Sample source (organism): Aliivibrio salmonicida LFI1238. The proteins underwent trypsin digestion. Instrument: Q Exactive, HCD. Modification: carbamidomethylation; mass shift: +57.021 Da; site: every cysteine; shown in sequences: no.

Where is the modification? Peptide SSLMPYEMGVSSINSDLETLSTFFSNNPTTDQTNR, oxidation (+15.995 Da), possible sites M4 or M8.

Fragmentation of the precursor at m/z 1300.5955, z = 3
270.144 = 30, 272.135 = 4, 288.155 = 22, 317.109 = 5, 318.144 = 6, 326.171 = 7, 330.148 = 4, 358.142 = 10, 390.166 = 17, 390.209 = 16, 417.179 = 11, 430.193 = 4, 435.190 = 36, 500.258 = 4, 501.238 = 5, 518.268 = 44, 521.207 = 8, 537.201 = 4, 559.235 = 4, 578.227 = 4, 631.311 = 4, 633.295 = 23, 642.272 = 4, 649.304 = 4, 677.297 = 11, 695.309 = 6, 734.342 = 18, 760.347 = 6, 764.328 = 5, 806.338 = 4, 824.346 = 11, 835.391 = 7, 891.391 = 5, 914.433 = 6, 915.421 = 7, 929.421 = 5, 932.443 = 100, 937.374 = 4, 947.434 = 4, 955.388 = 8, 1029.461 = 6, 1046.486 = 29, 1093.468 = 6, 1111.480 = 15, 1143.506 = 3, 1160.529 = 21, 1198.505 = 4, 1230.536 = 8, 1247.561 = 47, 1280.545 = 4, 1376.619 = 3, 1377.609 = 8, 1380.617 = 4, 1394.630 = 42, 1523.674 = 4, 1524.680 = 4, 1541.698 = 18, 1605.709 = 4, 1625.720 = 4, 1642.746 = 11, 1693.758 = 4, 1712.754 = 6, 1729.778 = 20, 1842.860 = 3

The ion evidence from b4 at 435.190, b6 at 695.309 and b7 at 824.346 matches a modified M4 and not a modification on M8. The site is M4, that is, SSLM(ox)PYEMGVSSINSDLETLSTFFSNNPTTDQTNR.

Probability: 99%
Marked peaks: 390.209 [y3]; 518.268 [y4]; 633.295 [y5]; 734.342 [y6]; 835.391 [y7]; 932.443 [y8]; 1046.486 [y9]; 1160.529 [y10]; 1247.561 [y11]; 1394.630 [y12]; 1541.698 [y13]; 1642.746 [y14]; 1729.778 [y15]; 1842.860 [y16]; 288.155 [b3]; 435.190 [b4]; 695.309 [b6]; 824.346 [b7]; 955.388 [b8]; 1111.480 [b10]; 1198.505 [b11]; 272.135 [y2-NH3]; 500.258 [y4-H2O]; 501.238 [y4-NH3]; 914.433 [y8-H2O]; 915.421 [y8-NH3]; 1029.461 [y9-NH3]; 1143.506 [y10-NH3]; 1230.536 [y11-NH3]; 1376.619 [y12-H2O]; 1377.609 [y12-NH3]; 1523.674 [y13-H2O]; 1524.680 [y13-NH3]; 1625.720 [y14-NH3]; 1712.754 [y15-NH3]; 270.144 [b3-H2O]; 417.179 [b4-H2O]; 631.311 [b6-CH4SO]; 677.297 [b6-H2O]; 760.347 [b7-CH4SO]; 806.338 [b7-H2O]; 891.391 [b8-CH4SO]; 937.374 [b8-H2O]; 1093.468 [b10-H2O]; 1380.617 [b13-H2O]; 317.109 [internal NSD]; 390.166 [internal PYE]; 430.193 [internal INSD]; 521.207 [internal PYEM]; 537.201 [internal M(ox)PYE]; 578.227 [internal PYEMG]